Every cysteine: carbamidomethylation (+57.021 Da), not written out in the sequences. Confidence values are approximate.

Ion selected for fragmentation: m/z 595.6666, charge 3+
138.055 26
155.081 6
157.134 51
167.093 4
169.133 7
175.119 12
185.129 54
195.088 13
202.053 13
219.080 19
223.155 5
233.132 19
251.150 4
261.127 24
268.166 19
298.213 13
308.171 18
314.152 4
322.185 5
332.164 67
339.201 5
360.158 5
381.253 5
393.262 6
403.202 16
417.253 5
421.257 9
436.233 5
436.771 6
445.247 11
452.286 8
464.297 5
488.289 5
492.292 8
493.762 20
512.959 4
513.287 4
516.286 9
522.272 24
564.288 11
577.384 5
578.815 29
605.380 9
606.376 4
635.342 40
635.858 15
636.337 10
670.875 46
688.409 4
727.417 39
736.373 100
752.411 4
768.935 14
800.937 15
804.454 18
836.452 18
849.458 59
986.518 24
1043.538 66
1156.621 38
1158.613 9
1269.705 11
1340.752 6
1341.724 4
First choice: IAM[+15.9949]LAILGHITAQNFR
ID confidence: high, 99%
Formula: C80H133N23O21S; Calculated mass: 1783.9767 Da; Intensity explained: 82%; From protein: Light harvesting complex protein (LHCP24, D7FIR0); Position in protein: 87-102; Protein's organism: Ectocarpus siliculosus; Precursor neutral mass: 1783.978 Da
Explained peaks:
157.134 a2
167.093 int(GH-CO)
175.119 y1
185.129 b2
195.088 int(GH)
219.080 int(AM[+15.9949])
223.155 int(HI-CO)
233.132 int(M[+15.9949]L-CO)
251.150 int(HI)
261.127 int(M[+15.9949]L)
268.166 b3-CH4SO
298.213 int(LAI)
308.171 int(LGH)
314.152 b3-H2O
322.185 y2
332.164 b3
403.202 int(AM[+15.9949]LA)
417.253 a4
421.257 int(ILGH)
436.233 y3
445.247 b4
452.286 b5-CH4SO
488.289 a5
493.762 y8++
516.286 b5
522.272 y9++
564.288 y4
578.815 y10++
670.875 y12++
727.417 y13++
736.373 y6
768.935 y14-CH4SO++
800.937 y14++
804.454 y15-CH4SO++
836.452 y15++
849.458 y7
986.518 y8
1043.538 y9
1156.621 y10
1269.705 y11
1340.752 y12

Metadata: In terms of species, the sample is from Ectocarpus siliculosus. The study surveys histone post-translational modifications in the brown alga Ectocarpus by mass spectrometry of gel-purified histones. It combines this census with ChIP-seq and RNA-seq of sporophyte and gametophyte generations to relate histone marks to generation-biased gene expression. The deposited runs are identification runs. The sample: strain: Ec32; material: histones from isolated nuclei; extract: acid-extracted histones, SDS-PAGE gel band, protease digest. The enzyme used for digestion was trypsin. MS instrument: Q Exactive HF-X | fragmentation: HCD.